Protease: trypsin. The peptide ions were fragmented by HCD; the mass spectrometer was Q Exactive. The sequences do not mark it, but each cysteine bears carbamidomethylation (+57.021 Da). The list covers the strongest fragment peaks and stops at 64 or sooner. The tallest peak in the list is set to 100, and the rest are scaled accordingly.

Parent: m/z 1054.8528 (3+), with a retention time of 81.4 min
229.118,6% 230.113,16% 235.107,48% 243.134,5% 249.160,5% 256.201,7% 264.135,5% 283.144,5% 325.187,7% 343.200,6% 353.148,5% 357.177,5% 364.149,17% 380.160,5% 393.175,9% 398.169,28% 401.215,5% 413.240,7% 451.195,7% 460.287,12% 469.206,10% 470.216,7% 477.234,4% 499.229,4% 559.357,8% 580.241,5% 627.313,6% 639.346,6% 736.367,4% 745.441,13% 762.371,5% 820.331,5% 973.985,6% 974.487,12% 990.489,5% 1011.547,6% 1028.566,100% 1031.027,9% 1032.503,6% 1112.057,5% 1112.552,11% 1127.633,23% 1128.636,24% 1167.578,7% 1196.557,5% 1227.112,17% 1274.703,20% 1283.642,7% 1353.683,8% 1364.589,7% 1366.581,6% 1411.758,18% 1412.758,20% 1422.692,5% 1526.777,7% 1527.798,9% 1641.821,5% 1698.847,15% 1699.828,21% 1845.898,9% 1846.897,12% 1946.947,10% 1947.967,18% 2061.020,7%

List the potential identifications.
#1 SFYAELTQYITFGDDHFVPWWVTLAR [0.99]

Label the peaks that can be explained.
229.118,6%[?] 230.113,16%[int(TQ)] 235.107,48%[b2] 243.134,5%[int(EL)] 249.160,5%[?] 256.201,7%[?] 264.135,5%[?] 283.144,5%[?] 325.187,7%[int(LTQ-H2O)] 343.200,6%[int(LTQ)] 353.148,5%[?] 357.177,5%[?] 364.149,17%[int(YAE)] 380.160,5%[b3-H2O] 393.175,9%[int(TQY)] 398.169,28%[b3] 401.215,5%[?] 413.240,7%[?] 451.195,7%[b4-H2O] 460.287,12%[y4] 469.206,10%[b4] 470.216,7%[int(PWW)] 477.234,4%[int(YAEL)] 499.229,4%[int(DHFV)] 559.357,8%[y5] 580.241,5%[b5-H2O] 627.313,6%[?] 639.346,6%[?] 736.367,4%[?] 745.441,13%[y6] 762.371,5%[?] 820.331,5%[?] 973.985,6%[y16^2+] 974.487,12%[y16^2+ iso1] 990.489,5%[?] 1011.547,6%[y8-NH3] 1028.566,100%[y8] 1031.027,9%[?] 1032.503,6%[?] 1112.057,5%[y18^2+] 1112.552,11%[y18^2+ iso1] 1127.633,23%[y9] 1128.636,24%[y9 iso1] 1167.578,7%[y19-NH3^2+] 1196.557,5%[?] 1227.112,17%[?] 1274.703,20%[y10] 1283.642,7%[?] 1353.683,8%[?] 1364.589,7%[?] 1366.581,6%[?] 1411.758,18%[y11] 1412.758,20%[y11 iso1] 1422.692,5%[?] 1526.777,7%[y12] 1527.798,9%[?] 1641.821,5%[y13] 1698.847,15%[y14] 1699.828,21%[?] 1845.898,9%[y15] 1846.897,12%[y15 iso1] 1946.947,10%[y16] 1947.967,18%[?] 2061.020,7%[?]

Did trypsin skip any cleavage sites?
No missed sites.

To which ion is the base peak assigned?
m/z 1028.566, ion y8, the last 8 residues (PWWVTLAR), charge 1+.

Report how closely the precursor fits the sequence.
Error +2.5 ppm vs. calculated m/z 1054.8502.